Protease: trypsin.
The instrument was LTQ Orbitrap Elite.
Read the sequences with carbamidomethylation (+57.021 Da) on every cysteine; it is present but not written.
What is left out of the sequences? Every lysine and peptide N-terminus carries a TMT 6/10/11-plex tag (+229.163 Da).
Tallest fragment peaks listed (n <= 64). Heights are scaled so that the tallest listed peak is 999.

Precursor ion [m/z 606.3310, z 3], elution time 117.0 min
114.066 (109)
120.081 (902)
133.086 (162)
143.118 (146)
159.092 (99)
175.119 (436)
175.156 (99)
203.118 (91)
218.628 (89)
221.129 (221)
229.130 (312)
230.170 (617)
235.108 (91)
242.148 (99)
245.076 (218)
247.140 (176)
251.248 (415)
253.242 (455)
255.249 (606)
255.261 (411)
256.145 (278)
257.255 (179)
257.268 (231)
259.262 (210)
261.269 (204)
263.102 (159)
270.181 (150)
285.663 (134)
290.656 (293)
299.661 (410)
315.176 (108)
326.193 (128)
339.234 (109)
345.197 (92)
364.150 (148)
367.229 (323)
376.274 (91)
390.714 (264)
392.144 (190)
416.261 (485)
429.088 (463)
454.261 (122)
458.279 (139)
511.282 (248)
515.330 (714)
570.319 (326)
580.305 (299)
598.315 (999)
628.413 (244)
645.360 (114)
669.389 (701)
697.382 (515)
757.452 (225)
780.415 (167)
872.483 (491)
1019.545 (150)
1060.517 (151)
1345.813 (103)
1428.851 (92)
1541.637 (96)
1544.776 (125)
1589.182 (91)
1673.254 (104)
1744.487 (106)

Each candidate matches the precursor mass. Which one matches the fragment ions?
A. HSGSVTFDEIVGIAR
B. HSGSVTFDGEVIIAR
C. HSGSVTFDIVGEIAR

Choice A, HSGSVTFDEIVGIAR.

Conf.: confident, 99%
Explained peaks: 175.12 [y_1]; 416.26 [y_4]; 515.33 [y_5]; 628.41 [y_6]; 757.45 [y_7]; 872.48 [y_8]; 1019.55 [y_9]; 367.23 [b_1]; 454.26 [b_2]; 511.28 [b_3]; 256.15 [b_3(2+)]; 598.32 [b_4]; 299.66 [b_4(2+)]; 697.38 [b_5]; 1060.52 [b_8]; 229.13 [y_2-NH3]; 218.63 [b_2-H2O(2+)]; 247.14 [b_3-H2O(2+)]; 580.31 [b_4-H2O]; 290.66 [b_4-H2O(2+)]; 780.42 [b_6-H2O]; 390.71 [b_6-H2O(2+)]; 339.23 [a_1]; 570.32 [a_4]; 669.39 [a_5]; 235.11 [internal FD-CO]; 242.15 [internal GIA]; 245.08 [internal DE]; 263.10 [internal FD]; 270.18 [internal IVG]; 364.15 [internal TFD]; 392.14 [internal FDE]; 120.08 [immonium F]; 230.17 [tag ion]